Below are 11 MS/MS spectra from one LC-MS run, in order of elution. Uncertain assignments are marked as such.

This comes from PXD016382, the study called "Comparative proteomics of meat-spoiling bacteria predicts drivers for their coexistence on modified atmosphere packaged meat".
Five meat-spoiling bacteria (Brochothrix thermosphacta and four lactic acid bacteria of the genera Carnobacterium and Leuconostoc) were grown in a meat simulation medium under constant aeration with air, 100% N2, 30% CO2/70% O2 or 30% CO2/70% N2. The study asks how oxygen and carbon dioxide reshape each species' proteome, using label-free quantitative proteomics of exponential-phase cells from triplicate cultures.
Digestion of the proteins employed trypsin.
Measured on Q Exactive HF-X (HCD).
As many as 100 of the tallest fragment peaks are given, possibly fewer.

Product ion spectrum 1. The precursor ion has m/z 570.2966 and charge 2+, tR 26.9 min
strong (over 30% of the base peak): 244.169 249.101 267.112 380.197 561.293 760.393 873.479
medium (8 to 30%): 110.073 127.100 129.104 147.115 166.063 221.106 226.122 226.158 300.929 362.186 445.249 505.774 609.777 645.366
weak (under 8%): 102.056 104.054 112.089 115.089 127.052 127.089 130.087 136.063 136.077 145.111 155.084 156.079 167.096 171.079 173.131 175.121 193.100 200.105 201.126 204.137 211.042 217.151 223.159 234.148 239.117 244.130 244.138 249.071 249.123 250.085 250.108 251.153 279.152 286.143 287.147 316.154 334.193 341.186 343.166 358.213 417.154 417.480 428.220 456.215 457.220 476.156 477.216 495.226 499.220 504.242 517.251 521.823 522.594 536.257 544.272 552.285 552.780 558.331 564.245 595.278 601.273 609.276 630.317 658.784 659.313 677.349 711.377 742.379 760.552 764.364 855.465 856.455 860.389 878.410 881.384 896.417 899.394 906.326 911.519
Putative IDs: unassigned

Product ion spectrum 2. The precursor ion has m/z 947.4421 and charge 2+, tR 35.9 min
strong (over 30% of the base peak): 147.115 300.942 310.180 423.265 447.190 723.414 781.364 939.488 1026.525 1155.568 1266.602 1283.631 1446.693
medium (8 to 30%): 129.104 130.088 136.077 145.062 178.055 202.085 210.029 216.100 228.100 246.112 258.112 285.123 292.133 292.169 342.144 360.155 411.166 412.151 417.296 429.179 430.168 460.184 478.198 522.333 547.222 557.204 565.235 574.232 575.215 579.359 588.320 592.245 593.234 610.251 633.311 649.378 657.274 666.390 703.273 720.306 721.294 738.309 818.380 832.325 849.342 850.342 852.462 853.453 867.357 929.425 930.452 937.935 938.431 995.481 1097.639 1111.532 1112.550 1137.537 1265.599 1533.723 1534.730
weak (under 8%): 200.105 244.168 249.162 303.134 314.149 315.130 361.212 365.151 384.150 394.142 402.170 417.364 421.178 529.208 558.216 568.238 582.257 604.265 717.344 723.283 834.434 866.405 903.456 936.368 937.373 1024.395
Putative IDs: no reliable match

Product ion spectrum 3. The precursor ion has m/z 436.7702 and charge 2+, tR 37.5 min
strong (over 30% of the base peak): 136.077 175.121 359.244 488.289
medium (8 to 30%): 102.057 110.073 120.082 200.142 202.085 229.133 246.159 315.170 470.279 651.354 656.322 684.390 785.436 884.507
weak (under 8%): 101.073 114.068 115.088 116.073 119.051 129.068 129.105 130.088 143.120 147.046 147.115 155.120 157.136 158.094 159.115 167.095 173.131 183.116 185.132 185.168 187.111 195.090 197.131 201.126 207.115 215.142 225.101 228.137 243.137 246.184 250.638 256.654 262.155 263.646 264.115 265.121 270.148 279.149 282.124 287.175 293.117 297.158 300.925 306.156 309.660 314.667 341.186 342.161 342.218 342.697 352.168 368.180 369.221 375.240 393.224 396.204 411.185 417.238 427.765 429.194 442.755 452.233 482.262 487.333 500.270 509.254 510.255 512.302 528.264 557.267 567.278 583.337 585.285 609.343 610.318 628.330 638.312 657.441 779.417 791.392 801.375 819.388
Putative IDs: no confident match

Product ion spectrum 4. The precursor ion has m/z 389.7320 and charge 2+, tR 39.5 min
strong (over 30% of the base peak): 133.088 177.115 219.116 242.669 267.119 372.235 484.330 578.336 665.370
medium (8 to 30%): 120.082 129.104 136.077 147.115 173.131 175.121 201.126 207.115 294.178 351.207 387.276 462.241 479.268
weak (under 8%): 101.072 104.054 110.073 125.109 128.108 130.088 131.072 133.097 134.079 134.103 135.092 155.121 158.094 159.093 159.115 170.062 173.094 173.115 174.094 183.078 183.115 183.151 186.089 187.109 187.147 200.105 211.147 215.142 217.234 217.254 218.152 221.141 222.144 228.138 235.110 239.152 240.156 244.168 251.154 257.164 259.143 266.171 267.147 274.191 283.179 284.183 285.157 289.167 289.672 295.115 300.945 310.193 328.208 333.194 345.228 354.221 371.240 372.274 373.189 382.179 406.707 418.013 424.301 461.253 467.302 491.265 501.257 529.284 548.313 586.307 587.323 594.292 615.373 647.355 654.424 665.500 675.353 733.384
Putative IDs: {"LSVQGFK": "high"}
PTMs: none
Calculated mass: 777.4385 Da
Precursor mass error: +14.1 ppm
Explained peaks:
- Imm-Q, 101.072
- Imm-F, 120.082
- y1-H2O, 129.104
- y1-NH3, 130.088
- y1, 147.115
- a2, 173.131
- b2-H2O, 183.115
- b2, 201.126
- internal-VQG, 285.157
- y5^2, 289.672
- y3-H2O, 333.194
- y3, 351.207
- y4-H2O, 461.253
- y4-NH3, 462.241
- y4, 479.268
- y5, 578.336
- y6-H2O, 647.355
- y6, 665.370

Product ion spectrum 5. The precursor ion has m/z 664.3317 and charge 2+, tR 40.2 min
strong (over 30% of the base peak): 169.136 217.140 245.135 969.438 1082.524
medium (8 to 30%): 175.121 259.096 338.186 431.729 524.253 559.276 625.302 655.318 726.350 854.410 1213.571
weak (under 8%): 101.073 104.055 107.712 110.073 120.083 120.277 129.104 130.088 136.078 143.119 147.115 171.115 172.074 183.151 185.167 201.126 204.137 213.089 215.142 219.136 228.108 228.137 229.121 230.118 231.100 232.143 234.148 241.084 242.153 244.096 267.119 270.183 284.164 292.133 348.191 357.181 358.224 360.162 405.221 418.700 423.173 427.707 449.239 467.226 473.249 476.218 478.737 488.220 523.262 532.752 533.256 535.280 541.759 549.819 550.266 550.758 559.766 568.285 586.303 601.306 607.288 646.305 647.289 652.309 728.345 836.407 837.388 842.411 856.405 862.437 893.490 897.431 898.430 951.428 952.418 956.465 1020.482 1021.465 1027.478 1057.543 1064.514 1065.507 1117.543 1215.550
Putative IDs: unknown

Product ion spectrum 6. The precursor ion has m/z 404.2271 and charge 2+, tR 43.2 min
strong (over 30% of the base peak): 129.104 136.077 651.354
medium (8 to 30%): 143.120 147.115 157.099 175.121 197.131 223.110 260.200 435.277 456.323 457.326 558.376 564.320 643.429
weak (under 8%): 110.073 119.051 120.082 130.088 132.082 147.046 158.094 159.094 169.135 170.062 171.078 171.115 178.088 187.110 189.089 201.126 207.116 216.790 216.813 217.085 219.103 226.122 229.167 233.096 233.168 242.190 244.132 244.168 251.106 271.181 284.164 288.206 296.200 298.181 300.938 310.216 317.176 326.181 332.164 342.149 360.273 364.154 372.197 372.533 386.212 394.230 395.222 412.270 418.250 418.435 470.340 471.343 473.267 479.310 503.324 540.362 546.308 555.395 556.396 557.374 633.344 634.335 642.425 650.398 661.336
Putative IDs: {"GVSEFLR": "moderate"}
Explained peaks:
- Imm-F, 120.082
- a2, 129.104
- b2, 157.099
- y1-NH3, 158.094
- y1, 175.121
- internal-VS, 187.110
- internal-SE-CO, 189.089
- internal-SE, 217.085
- b3-H2O, 226.122
- b3, 244.132
- y2-NH3, 271.181
- y2, 288.206
- y5-H2O^2, 317.176
- y5^2, 326.181
- internal-SEF, 364.154
- prec-H2O^2, 395.222
- y3-NH3, 418.250
- y3, 435.277
- y4-H2O, 546.308
- y4, 564.320
- y5-H2O, 633.344
- y5, 651.354

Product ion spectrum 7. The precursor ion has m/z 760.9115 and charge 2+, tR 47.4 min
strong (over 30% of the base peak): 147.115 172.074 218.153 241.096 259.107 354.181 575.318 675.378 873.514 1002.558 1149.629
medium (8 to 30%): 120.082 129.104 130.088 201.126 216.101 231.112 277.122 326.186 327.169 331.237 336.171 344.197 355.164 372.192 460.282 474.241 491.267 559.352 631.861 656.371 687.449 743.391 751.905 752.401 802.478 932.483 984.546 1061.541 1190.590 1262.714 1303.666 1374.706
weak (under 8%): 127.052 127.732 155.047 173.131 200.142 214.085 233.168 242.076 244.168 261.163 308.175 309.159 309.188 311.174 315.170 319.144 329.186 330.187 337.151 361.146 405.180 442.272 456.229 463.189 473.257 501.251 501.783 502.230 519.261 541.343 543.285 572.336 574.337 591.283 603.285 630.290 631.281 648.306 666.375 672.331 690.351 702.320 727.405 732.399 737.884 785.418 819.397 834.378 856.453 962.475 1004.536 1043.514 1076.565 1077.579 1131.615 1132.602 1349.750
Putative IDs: unidentified

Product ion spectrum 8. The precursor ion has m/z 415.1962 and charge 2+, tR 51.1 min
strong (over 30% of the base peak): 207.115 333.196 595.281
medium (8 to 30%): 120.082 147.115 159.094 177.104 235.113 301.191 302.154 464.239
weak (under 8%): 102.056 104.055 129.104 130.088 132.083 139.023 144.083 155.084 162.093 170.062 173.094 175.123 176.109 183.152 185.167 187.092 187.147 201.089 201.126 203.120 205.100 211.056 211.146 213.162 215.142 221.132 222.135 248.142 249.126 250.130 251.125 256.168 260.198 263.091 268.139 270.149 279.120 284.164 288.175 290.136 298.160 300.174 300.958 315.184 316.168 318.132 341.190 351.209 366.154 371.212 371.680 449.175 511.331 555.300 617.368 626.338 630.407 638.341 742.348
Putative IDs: no reliable match

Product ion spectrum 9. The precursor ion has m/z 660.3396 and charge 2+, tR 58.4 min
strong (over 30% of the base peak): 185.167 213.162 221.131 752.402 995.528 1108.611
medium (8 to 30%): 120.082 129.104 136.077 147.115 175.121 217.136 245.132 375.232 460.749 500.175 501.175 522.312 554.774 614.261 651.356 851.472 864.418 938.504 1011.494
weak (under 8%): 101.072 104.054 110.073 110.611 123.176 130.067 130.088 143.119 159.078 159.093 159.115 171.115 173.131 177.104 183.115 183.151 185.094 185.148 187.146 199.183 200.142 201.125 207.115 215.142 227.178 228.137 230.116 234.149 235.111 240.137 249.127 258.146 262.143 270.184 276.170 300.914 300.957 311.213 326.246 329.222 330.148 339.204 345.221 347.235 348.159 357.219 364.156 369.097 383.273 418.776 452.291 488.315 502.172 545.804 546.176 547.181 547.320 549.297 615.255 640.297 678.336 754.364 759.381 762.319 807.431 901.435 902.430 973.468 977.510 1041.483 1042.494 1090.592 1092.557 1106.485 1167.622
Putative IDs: not identified

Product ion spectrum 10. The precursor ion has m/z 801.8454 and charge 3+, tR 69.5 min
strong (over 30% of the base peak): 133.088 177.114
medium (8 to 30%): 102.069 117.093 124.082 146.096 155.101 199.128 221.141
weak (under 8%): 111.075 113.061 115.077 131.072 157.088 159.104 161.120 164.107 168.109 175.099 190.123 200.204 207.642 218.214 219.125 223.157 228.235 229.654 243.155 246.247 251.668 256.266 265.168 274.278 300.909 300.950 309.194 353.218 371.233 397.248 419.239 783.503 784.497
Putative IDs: unassigned

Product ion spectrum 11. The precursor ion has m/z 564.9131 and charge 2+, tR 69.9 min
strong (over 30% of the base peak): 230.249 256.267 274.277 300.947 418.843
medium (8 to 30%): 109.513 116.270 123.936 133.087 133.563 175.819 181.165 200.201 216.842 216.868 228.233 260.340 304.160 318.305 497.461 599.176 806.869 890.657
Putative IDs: unassigned